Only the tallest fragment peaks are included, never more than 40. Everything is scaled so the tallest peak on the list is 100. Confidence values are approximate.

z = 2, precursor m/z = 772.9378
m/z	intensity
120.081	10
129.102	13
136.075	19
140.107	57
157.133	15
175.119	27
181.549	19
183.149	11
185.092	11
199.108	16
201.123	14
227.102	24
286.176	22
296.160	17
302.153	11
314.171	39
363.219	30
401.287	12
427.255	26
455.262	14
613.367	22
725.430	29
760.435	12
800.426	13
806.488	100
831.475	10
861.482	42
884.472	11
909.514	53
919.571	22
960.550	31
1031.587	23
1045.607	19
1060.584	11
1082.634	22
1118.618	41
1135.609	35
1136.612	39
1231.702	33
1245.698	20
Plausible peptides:
  K[Propionyl]ELSAVTFPDIIR (very likely)
Modifications: propionylation on K1
Chemical formula: C71H117N17O21
Calculated monoisotopic mass: 1543.8610 Da
Error: +0.0 ppm
Matched intensity: 37%
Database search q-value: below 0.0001
Source protein: Signal transducer and activator of transcription 1-alpha/beta (STAT1, P42224)
Location: 637-649
Taxon: Homo sapiens
Measured neutral mass: 1543.861 Da
Order not shown by the fragments: K1-E2, P9-D10
Peak assignments: 175.119 (y1 +R); 401.287 (y3 +II); 613.367 (y5 +PD); 760.435 (y6 +F); 861.482 (y7 +T); 960.550 (y8 +V); 1031.587 (y9 +A); 1118.618 (y10 +S); 1231.702 (y11 +L); 314.171 (b2 +K[Propionyl]E); 427.255 (b3 +L); 296.160 (b2-18); 157.133 (a1); 286.176 (a2); 120.081 (Imm-F)

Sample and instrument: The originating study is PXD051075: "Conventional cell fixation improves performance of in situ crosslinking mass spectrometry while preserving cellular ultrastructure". The study's record names Escherichia coli and Homo sapiens. Sample conditions: strain: A549; material: cells; treatment: 4% formaldehyde fixation; dose: 1 mM labeling reagent; time: 30 min labeling; medium: Ham's F-12K with 10% FBS. The proteins had been digested by trypsin. The peptide ions were fragmented by HCD; the mass spectrometer was Orbitrap Eclipse.